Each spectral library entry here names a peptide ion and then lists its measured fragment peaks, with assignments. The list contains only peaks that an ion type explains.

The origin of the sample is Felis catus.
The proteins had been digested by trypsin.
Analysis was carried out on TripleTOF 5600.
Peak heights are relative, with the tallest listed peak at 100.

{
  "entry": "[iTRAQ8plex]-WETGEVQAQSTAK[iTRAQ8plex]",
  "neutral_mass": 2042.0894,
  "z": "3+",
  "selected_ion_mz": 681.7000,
  "peak_list": [[101.071,6,"immonium Q"],[187.071,11,"internal GE"],[200.103,10,"internal QA"],[305.211,15,"intact tag"],[451.313,54,"y1"],[463.299,9,"a1"],[491.302,19,"b1"],[522.352,32,"y2"],[592.338,8,"a2"],[620.326,44,"b2"],[623.394,15,"y3"],[692.417,5,"y4-H2O"],[703.381,5,"b3-H2O"],[710.445,20,"y4"],[721.370,20,"b3"],[760.393,6,"b4-H2O"],[778.408,27,"b4"],[821.458,8,"y5-NH3"],[838.499,8,"y5"],[879.440,16,"a5"],[889.441,6,"b5-H2O"],[907.438,100,"b5"],[909.521,11,"y6"],[1006.523,39,"b6"],[1134.564,14,"b7"],[1205.634,8,"b8"]]
}
Posterior probability: 99%